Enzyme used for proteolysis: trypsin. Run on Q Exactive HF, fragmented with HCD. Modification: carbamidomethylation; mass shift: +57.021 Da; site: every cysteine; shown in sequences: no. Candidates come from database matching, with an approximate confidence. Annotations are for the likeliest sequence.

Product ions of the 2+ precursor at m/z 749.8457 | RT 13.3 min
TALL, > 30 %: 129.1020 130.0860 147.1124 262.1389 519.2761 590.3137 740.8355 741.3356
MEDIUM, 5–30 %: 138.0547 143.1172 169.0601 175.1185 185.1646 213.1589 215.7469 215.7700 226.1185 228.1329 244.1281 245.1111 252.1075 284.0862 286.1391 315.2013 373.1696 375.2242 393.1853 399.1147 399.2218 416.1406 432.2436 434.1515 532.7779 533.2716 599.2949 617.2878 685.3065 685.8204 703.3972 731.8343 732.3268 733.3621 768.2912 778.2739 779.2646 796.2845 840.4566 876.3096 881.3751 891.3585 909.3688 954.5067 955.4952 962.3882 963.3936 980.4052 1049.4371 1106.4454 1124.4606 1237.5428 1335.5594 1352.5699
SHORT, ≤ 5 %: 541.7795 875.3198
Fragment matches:
- y1, 147.11
- y2, 262.14
- y3, 375.22
- y4, 432.24
- y5, 519.28
- y6, 590.31
- y7, 703.40
- y8, 840.46
- y9, 954.51
- y10²⁺, 541.78
- y11²⁺, 599.29
- b7, 796.28
- b8, 909.37
- b9, 980.41
- b11, 1124.46
- b12, 1237.54
- b13, 1352.57
- y1-H2O, 129.10
- y1-NH3, 130.09
- y2-H2O, 244.13
- y2-NH3, 245.11
- y10-H2O²⁺, 532.78
- y10-NH3²⁺, 533.27
- b2-H2O, 169.06
- b3-H2O, 284.09
- b4-H2O, 399.11
- b7-H2O, 778.27
- b7-NH3, 779.26
- b8-H2O, 891.36
- b9-H2O, 962.39
- b11-H2O, 1106.45
- a7, 768.29
- a8, 881.38
- precursor-H2O²⁺, 740.84
- NH internal, 252.11
- GID internal, 286.14
- SGID internal, 373.17
- GDDQ internal, 416.14
- precursor-H2O²⁺ M+1, 741.34
- b9-H2O M+1, 963.39
Best match: EGDDQNHIASGIDK
ID confidence: 99%
Modified residues: none | Chemical formula: C60H95N19O26 | Precursor error: +4.9 ppm | Cleavages seen: 11 of 13 | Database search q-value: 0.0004 | Precursor neutral mass: 1497.677 Da